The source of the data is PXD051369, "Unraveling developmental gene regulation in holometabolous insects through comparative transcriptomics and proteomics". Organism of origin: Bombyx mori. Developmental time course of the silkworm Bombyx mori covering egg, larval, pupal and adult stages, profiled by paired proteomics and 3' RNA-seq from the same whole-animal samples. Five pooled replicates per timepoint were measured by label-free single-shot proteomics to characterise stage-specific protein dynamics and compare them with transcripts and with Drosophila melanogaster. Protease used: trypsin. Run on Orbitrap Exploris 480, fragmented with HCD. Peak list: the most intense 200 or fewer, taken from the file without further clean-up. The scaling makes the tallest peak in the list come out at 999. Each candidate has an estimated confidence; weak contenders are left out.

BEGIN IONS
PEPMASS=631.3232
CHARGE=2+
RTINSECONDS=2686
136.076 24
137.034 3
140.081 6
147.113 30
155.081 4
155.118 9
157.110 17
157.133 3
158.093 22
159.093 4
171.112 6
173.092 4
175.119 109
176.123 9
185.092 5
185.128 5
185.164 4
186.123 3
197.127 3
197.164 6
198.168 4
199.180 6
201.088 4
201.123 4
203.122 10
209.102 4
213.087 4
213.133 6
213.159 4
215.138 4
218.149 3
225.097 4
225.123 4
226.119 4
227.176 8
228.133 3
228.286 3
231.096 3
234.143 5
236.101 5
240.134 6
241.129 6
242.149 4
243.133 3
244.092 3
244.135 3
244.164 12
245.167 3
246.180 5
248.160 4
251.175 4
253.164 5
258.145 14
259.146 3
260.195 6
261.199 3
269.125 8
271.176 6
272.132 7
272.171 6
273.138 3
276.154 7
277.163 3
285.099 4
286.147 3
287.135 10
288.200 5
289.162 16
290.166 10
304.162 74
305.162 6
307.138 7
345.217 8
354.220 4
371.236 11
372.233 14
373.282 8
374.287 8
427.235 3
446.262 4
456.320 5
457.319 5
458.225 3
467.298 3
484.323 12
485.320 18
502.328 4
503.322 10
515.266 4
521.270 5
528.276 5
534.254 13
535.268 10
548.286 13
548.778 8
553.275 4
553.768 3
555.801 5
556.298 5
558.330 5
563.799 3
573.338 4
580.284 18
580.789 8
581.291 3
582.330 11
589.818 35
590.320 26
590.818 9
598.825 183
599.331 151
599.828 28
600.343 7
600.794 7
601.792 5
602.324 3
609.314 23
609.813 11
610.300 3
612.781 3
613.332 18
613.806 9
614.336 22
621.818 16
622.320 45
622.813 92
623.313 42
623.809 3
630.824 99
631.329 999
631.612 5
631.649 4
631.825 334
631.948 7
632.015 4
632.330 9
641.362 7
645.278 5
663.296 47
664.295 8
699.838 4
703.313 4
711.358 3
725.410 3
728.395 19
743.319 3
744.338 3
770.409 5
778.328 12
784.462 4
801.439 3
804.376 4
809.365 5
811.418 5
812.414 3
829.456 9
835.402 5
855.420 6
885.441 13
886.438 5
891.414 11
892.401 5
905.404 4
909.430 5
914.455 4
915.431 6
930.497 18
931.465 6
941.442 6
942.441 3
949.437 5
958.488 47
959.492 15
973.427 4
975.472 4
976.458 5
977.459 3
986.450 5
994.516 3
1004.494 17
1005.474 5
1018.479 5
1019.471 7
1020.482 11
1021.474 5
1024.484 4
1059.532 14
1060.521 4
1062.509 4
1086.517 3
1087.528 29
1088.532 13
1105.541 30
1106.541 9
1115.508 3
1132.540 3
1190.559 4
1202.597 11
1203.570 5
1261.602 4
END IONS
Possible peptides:
1) RTLLDETEER (99%)
Modifications: none
Formula: C51H88N16O21
Monoisotopic mass: 1260.6310 Da
Error: +0.7 ppm
Intensity explained: 59%
Bonds covered: 8 of 9
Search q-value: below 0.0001
From protein: Lamin Dm0 (101743323, A0A8R1WPW6)
Residues: 457-466
Species: Bombyx mori
Annotated peaks: y1-H2O = 157.110 | y1-NH3 = 158.093 | y1 = 175.119 | y1 isotope = 176.123 | internal-TL-H2O = 197.127 | internal-LL-CO = 199.180 | internal-TL = 215.138 | internal-LL = 227.176 | b2-NH3 = 241.129 | y2-NH3 = 287.135 | y2 = 304.162 | b4-NH3 = 467.298 | b4 = 484.323 | y4 = 534.254 | b9-H2O^2+ = 535.268 | y9^2+ = 553.275 | b5-NH3 = 582.330 | parent-H2O^2+ = 622.320 | parent-NH3^2+ = 622.813 | parent-NH3^2+ isotope = 623.313 | parent-NH3^2+ 2nd isotope = 623.809 | parent^2+ = 631.329 | parent^2+ isotope = 631.825 | parent^2+ 2nd isotope = 632.330 | y5 = 663.296 | y5 isotope = 664.295 | b6 = 728.395 | y6 = 778.328 | y7 = 891.414 | a8 = 930.497 | b8 = 958.488 | b8 isotope = 959.492 | y8 = 1004.494 | a9 = 1059.532 | b9 = 1087.528 | b9 isotope = 1088.532 | y9 = 1105.541 | y9 isotope = 1106.541